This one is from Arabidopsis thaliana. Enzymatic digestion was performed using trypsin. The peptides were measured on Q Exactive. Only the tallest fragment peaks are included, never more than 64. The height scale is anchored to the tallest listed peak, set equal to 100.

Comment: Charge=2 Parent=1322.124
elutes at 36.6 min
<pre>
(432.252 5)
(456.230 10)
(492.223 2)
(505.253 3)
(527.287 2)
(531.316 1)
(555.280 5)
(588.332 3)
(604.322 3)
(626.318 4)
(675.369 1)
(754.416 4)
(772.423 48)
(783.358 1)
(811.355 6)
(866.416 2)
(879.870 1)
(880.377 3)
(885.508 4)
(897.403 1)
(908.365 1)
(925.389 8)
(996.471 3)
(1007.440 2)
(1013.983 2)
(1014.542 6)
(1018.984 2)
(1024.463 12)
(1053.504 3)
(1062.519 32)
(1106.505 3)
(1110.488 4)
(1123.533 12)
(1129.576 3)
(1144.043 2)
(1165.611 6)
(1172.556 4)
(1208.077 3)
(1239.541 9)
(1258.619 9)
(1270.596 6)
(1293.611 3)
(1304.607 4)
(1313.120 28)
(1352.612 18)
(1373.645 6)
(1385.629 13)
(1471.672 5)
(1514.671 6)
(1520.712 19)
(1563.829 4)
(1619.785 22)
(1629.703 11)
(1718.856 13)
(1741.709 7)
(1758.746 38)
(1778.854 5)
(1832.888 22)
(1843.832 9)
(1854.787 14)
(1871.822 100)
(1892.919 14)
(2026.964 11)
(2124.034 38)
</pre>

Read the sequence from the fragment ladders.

The neutral mass of the precursor (m/z 1322.124, 2+) is 2642.233 Da.

y series (read from the C-terminus; start 19.018, water plus a proton):
y(n) 432.252: +413.234 = a gap that this step does not resolve
y(n) 531.316: +99.064 = V
y(n) 588.332: +57.016 = G
y(n) 675.369: +87.037 = S
y(n) 772.423: +97.054 = P
y(n) 885.508: +113.085 = L/I
y(n) 1014.542: +129.034 = E
y(n) 1129.576: +115.034 = D
y(n) 1258.619: +129.043 = E
y(n) 1373.645: +115.026 = D
y(n) 1520.712: +147.067 = F
y(n) 1619.785: +99.073 = V
y(n) 1718.856: +99.071 = V
y(n) 1832.888: +114.032 = N
y(n) 2026.964: +194.076 = H(+57.02)
y(n) 2124.034: +97.070 = P
Step from the final y ion to the whole peptide (MH+): 519.21 = a gap that this step does not resolve

Reading the b ions from the N-terminus, with a proton (1.007) as the start:
b(n) 811.355: +810.348 = a gap that this step does not resolve
b(n) 925.389: +114.034 = N
b(n) 1024.463: +99.074 = V
b(n) 1123.533: +99.070 = V
b(n) 1270.596: +147.063 = F
b(n) 1385.629: +115.033 = D
b(n) 1514.671: +129.042 = E
b(n) 1629.703: +115.032 = D
b(n) 1758.746: +129.043 = E
b(n) 1871.822: +113.076 = L/I

These steps get as far as [519.21]PH[Carbamidomethyl]NVVFDEDELPSGV[413.234], leaving the gaps open. Each L may be isoleucine.

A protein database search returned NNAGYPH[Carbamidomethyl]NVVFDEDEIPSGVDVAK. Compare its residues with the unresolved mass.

The gap of 519.21 is NNAGY, calculated 519.208.
The gap of 413.234 is DVAK, calculated 413.227.
Its calculated mass is 2642.225 Da, and the precursor gives 2642.233.

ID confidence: probable, 90%
Assignments: {"y4": 432.252, "int PH[Carbamidomethyl]NV": 505.253, "y5": 531.316, "int PSGVDV": 555.280, "y6": 588.332, "int PH[Carbamidomethyl]NVV": 604.322, "y7": 675.369, "y8-H2O": 754.416, "y8": 772.423, "a7": 783.358, "b7": 811.355, "b15 2+": 879.870, "y9": 885.508, "a8": 897.403, "b8-NH3": 908.365, "b8": 925.389, "a9": 996.471, "b9-NH3": 1007.440, "y18 2+": 1013.983, "y10": 1014.542, "b9": 1024.463, "y19-H2O 2+": 1053.504, "y19 2+": 1062.519, "b20 2+": 1106.505, "b10": 1123.533, "y11": 1129.576, "y20 2+": 1144.043, "y21 2+": 1172.556, "y22 2+": 1208.077, "y12": 1258.619, "b11": 1270.596, "precursor-H2O 2+": 1313.120, "y13": 1373.645, "b12": 1385.629, "b13": 1514.671, "y14": 1520.712, "y15": 1619.785, "b14": 1629.703, "y16": 1718.856, "b15-NH3": 1741.709, "b15": 1758.746, "y17": 1832.888, "a16": 1843.832, "b16-NH3": 1854.787, "b16": 1871.822, "y18": 2026.964, "y19": 2124.034}